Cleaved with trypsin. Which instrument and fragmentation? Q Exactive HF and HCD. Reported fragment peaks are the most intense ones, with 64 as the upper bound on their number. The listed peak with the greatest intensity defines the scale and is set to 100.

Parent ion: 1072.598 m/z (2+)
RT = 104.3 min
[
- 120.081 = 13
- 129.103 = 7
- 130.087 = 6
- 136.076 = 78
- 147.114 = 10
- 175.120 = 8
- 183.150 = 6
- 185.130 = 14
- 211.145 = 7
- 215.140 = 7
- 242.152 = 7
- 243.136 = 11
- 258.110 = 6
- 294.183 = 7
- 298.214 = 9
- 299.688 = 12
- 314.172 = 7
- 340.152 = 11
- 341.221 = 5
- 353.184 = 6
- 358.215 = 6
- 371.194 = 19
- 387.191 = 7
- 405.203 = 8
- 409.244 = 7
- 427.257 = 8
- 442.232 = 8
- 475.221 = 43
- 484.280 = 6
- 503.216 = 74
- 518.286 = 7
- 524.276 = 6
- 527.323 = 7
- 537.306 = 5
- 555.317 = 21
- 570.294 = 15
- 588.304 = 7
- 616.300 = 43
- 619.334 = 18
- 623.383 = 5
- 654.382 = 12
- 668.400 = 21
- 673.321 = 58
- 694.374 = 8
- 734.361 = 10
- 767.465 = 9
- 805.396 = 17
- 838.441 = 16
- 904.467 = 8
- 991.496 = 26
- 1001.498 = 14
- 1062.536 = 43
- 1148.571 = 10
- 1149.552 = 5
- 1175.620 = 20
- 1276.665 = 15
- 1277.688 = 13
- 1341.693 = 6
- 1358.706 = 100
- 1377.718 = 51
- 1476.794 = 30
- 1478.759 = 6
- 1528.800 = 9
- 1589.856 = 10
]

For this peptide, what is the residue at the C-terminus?
That is lysine (K).

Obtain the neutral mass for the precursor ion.
2143.181 Da, obtained as 2 × (m/z − 1.00728).

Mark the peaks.
147.114 is y1+ | 405.203 is y3+ | 518.286 is y4+ | 619.334 is y5+ | 734.361 is y6+ | 805.396 is y7+ | 904.467 is y8+ | 991.496 is y9+ | 1062.536 is y10+ | 1175.620 is y11+ | 1276.665 is y12+ | 1377.718 is y13+ | 1476.794 is y14+ | 185.130 is b2+ | 298.214 is b3+ | 427.257 is b4+ | 555.317 is b5+ | 668.400 is b6+ | 767.465 is b7+ | 129.103 is y1-H2O+ | 130.087 is y1-NH3+ | 387.191 is y3-H2O+ | 409.244 is b4-H2O+ | 537.306 is b5-H2O+ | 527.323 is a5+ | 314.172 is internal ALE | 341.221 is internal QLV | 353.184 is internal LEQ-H2O | 371.194 is internal LEQ | 442.232 is internal ALEQ | 484.280 is internal LEQL

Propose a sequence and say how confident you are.
1) LALEQLVTTIASVADTIEEK 0.99

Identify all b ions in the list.
b2, b3, b4, b5, b6 and b7.

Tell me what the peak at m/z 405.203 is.
m/z 405.203 is labelled y3+, which refers to the last 3 residues (EEK), charge 1+.

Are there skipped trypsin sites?
Missed sites: 0.